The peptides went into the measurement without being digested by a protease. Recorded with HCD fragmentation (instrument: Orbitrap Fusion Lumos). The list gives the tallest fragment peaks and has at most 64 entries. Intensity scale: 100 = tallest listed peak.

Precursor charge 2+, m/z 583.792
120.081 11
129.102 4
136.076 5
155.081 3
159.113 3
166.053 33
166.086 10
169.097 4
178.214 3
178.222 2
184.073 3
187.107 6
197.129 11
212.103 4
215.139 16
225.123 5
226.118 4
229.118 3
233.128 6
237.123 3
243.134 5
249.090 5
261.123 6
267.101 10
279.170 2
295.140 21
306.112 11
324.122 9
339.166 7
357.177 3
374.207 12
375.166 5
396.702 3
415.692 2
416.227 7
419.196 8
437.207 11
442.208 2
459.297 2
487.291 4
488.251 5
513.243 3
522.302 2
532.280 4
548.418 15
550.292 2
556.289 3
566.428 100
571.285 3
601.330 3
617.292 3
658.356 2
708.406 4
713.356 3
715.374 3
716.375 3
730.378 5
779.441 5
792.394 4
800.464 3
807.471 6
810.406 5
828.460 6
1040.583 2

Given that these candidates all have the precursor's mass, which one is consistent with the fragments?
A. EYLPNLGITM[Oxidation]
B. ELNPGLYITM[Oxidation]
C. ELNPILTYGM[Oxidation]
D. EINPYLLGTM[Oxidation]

Select D (EINPYLLGTM[Oxidation]). Matching the b and y ions to the spectrum gives 6 for A, 6 for B, 5 for C and 11 for D.

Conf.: 99%
Matched peaks: 136.076 (immonium Y), 166.053 (y(1)), 215.139 (a(2)), 225.123 (b(2)-H2O), 243.134 (b(2)), 249.090 (y(2)-H2O), 267.101 (y(2)), 306.112 (y(3)-H2O), 324.122 (y(3)), 339.166 (b(3)-H2O), 357.177 (b(3)), 374.207 (internal PYL), 375.166 (internal NPY), 419.196 (y(4)-H2O), 437.207 (y(4)), 487.291 (internal PYLL), 488.251 (internal INPY), 532.280 (y(5)-H2O), 550.292 (y(5)), 617.292 (b(5)), 713.356 (y(6)), 730.378 (b(6)), 792.394 (y(7)-H2O), 810.406 (y(7))